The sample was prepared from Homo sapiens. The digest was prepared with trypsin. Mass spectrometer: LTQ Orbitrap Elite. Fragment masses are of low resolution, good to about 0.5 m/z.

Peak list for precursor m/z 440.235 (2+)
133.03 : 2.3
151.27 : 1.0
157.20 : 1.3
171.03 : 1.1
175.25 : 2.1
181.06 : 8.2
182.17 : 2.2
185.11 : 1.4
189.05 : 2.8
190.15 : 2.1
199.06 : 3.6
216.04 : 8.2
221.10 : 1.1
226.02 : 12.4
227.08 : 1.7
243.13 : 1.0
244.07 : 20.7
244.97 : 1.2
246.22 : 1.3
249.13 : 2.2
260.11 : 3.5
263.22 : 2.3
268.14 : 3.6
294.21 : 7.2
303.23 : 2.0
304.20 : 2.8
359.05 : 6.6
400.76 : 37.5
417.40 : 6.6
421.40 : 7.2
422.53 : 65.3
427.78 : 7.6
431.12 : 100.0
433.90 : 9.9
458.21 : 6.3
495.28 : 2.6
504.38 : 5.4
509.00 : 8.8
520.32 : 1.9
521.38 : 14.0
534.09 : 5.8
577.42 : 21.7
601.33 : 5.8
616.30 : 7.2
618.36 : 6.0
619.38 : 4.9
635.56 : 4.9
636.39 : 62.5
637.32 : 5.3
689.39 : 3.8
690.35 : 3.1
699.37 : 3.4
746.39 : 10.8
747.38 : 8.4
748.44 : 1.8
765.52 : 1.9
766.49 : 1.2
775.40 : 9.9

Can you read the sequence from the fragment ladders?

With a charge of 2+, the precursor at m/z 440.235 amounts to 878.455 Da as a neutral molecule.

The y-ion series, read from the C-terminus, with a start of 19.018 (water plus a proton):
y 181.06: +162.04 = an unresolved gap
y 294.21: +113.15 = L/I
y 422.53: +128.32 = K/Q
y 521.38: +98.85 = V
y 636.39: +115.01 = D
From the last y ion to the whole peptide (MH+): 243.07 = maybe D + K/Q, or E + N, or G + W, or R + S; order not shown

The b ladder begins at 1.007 (a proton) and is read from the N-terminus:
b2 244.07: +243.06 = maybe D + K/Q, or E + N, or G + W, or R + S; order not shown
b3 359.05: +114.98 = D
b4 458.21: +99.16 = V
b6 699.37: +241.16 = maybe K/Q + L/I; order not shown
Remaining mass between the last b ion and MH+ - H2O: 162.08 = an unresolved gap

Combined: [243.06 Da]DV(K/Q)L[162.04 Da]. These steps give only the mass of each gap. I and L are not distinguished.

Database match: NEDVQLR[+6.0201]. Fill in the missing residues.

NE accounts for the 243.06 gap (calc. 243.086).
R[+6.0201] accounts for the 162.04 gap (calc. 162.121).
The whole peptide comes to 878.455 Da, against 878.455 measured.

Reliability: 99%
Peak annotations:
prec-H2O²⁺: 431.12
y3: 422.53
y5: 636.39
b2: 244.07
y4: 521.38
b2-H2O: 226.02
a2: 216.04
y1: 181.06
y2: 294.21
b3: 359.05
b4: 458.21
y5-H2O: 618.36
y4-NH3: 504.38
y5 iso1: 637.32
b6: 699.37